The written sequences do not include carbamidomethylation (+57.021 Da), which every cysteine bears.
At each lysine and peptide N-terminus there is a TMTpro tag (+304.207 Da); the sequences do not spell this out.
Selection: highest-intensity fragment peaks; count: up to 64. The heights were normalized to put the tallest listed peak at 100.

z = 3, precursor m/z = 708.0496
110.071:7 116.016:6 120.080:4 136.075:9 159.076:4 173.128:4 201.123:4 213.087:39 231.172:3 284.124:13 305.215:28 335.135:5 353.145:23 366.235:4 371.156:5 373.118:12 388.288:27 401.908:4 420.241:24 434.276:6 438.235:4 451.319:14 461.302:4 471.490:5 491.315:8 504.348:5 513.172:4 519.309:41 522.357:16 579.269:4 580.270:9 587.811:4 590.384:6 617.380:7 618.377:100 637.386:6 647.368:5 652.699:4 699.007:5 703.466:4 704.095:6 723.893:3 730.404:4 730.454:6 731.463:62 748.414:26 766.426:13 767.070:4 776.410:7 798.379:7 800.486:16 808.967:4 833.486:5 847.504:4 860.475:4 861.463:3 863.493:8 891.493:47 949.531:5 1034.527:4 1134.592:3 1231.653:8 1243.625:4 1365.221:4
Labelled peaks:
m/z 213.087: internal-PD
m/z 284.124: internal-PDA
m/z 305.215: cleaved tag
m/z 353.145: internal-PDAS(-h2o)
m/z 373.118: internal-CPD
m/z 420.241: b1
m/z 451.319: y1
m/z 491.315: a2
m/z 504.348: y2-H2O
m/z 519.309: b2
m/z 522.357: y2
m/z 590.384: a3
m/z 618.377: b3
m/z 637.386: y3
m/z 703.466: a4
m/z 731.463: b4
m/z 748.414: y4-H2O
m/z 766.426: y4
m/z 863.493: a5
m/z 891.493: b5
m/z 1134.592: y8
m/z 1231.653: y9
m/z 1243.625: b9
Proposed peptide: DVVICPDAS(-h2o)LEDAK, probability 60%; or DVVICPDASLE(-h2o)DAK, probability 15%; or DVVICPD(-h2o)ASLEDAK, probability 10%
Same sequence; the site is what is uncertain.

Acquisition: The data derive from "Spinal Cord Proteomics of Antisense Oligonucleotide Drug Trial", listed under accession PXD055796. Taxon: Homo sapiens. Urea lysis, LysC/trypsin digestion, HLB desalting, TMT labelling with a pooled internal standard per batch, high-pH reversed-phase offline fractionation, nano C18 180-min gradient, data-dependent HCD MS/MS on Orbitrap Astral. Sample details: run type: fraction series; material: spinal cord tissue; extract: high-pH reversed-phase peptide fraction; fraction: 58. Digestion was done with trypsin. Spectra were recorded on Orbitrap Astral using HCD fragmentation.